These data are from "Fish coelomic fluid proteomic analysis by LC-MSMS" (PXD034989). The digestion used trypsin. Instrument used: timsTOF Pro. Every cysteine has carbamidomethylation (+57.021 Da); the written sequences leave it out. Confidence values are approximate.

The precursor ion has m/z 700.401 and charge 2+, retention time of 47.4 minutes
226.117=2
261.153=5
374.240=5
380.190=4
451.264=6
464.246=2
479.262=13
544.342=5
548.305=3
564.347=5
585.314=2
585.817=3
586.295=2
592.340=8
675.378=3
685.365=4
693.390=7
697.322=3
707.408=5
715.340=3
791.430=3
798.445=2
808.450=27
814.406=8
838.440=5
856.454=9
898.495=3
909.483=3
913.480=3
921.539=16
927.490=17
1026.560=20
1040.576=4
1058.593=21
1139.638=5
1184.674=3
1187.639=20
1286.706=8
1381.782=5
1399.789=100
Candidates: {"LVEHLTYAVLNK": 0.99}
Modifications: none
Elemental formula: C65H106N16O18
Monoisotopic mass: 1398.7871 Da
From protein: Complement C3-like (LOC113065133, A0A6P6M5W1)
Observed mass: 1398.787 Da
Residues the ladder does not order: N11-K12
Annotated peaks:
261.15,y2+
374.24,y3+
380.19,internal EHL
451.26,a4+
464.25,b8++
479.26,b4+
544.34,y5+
564.35,a5+
585.31,y10-H2O++
585.82,y10-NH3++
592.34,b5+
675.38,b6-H2O+
693.39,b6+
707.41,y6+
791.43,y7-NH3+
808.45,y7+
838.44,b7-H2O+
856.45,b7+
909.48,b8-H2O+
921.54,y8+
927.49,b8+
1026.56,b9+
1040.58,y9-H2O+
1058.59,y9+
1139.64,b10+
1187.64,y10+
1286.71,y11+
1399.79,parent+